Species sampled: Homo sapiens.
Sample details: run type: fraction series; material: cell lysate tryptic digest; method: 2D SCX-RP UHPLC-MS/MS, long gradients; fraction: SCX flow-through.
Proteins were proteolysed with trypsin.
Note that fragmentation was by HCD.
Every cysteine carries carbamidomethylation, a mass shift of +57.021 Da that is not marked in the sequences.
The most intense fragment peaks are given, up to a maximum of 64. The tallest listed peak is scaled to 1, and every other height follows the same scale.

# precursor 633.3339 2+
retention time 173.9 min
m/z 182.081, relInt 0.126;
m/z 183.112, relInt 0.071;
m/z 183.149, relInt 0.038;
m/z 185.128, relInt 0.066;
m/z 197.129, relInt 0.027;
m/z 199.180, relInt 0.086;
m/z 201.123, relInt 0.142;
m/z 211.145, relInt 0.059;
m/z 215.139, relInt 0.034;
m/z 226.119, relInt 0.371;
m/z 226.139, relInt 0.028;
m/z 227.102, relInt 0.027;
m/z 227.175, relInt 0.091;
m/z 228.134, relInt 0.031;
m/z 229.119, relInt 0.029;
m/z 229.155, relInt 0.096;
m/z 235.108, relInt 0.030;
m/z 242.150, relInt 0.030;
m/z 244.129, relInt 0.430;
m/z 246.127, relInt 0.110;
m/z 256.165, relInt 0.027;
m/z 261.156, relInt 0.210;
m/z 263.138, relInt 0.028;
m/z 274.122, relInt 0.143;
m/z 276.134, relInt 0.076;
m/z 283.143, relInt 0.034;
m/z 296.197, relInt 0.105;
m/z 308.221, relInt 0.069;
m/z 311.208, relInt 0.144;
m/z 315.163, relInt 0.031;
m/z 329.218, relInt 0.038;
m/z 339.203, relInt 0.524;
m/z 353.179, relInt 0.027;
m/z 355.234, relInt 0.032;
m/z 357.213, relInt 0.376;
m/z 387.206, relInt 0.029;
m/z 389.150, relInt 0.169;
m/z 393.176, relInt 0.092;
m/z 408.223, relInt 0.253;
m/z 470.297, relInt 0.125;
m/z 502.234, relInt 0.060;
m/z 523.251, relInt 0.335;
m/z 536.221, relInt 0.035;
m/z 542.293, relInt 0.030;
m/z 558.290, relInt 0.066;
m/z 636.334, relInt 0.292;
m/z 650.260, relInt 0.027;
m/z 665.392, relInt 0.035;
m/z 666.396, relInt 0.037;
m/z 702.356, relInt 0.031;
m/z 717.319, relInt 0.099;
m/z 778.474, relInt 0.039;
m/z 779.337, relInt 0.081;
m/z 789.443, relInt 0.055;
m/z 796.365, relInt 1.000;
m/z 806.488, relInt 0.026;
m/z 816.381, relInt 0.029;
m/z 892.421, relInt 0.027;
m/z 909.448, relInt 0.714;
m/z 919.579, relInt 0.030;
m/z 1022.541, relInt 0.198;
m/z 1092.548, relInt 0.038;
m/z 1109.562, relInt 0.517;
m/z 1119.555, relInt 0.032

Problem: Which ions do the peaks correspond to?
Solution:
m/z 261.156: y2 +NK
m/z 408.223: y3 +F
m/z 523.251: y4 +D
m/z 636.334: y5 +I
m/z 796.365: y6 +C
m/z 909.448: y7 +L
m/z 1022.541: y8 +L
m/z 1109.562: y9 +S
m/z 244.129: b2 +(+43.01)-LS
m/z 357.213: b3 +L
m/z 470.297: b4 +L
m/z 1119.555: b9
m/z 779.337: y6-NH3
m/z 892.421: y7-NH3
m/z 1092.548: y9-NH3
m/z 226.119: b2-H2O
m/z 339.203: b3-H2O
m/z 329.218: a3
m/z 183.112: internal SL-H2O
m/z 199.180: internal LL-CO
m/z 201.123: internal SL
m/z 227.175: internal LL
m/z 229.119: internal ID
m/z 246.127: internal LC-CO
m/z 274.122: internal LC
m/z 387.206: internal LLC
m/z 389.150: internal CID
m/z 502.234: internal LCID
m/z 536.221: internal CIDF

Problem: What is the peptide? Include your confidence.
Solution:
* (+43.01)-LSLLCIDFNK (99%)

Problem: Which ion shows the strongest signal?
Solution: The annotation at m/z 796.365 is y6, which stands for the last 6 residues (CIDFNK), charge 1+.